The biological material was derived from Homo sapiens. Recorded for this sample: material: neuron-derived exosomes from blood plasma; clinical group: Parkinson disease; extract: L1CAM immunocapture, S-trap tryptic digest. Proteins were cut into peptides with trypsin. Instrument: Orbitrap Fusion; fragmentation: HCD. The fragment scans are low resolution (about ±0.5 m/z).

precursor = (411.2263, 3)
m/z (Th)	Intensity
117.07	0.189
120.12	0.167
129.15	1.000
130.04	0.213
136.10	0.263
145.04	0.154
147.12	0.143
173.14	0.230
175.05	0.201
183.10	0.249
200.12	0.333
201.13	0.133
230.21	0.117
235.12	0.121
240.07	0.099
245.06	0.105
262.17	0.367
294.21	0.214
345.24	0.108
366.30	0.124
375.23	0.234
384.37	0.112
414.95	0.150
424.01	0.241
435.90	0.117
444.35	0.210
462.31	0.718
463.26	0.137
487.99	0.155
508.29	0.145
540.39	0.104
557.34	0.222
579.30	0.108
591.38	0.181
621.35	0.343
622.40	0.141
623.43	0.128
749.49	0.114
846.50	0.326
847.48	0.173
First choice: GSLKPGTESISR
Est. probability: 0.99
Molecular formula: C51H90N16O19; Calculated monoisotopic mass: 1230.6568 Da; Mass error: +0.2 ppm; Backbone bonds with an ion: 10 of 11; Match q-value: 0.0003; Source protein: Hornerin (HRNR, Q86YZ3); Taxon: Homo sapiens; Measured neutral mass: 1230.657 Da
Annotated peaks: 175.05 y1 | 262.17 y2 | 375.23 y3 | 462.31 y4 | 591.38 y5 | 749.49 y7 | 846.50 y8 | 424.01 y8^2 | 487.99 y9^2 | 145.04 b2 | 540.39 b6 | 240.07 b3-H2O | 117.07 a2 | 230.21 a3 | 463.26 y4 M+1 | 847.48 y8 M+1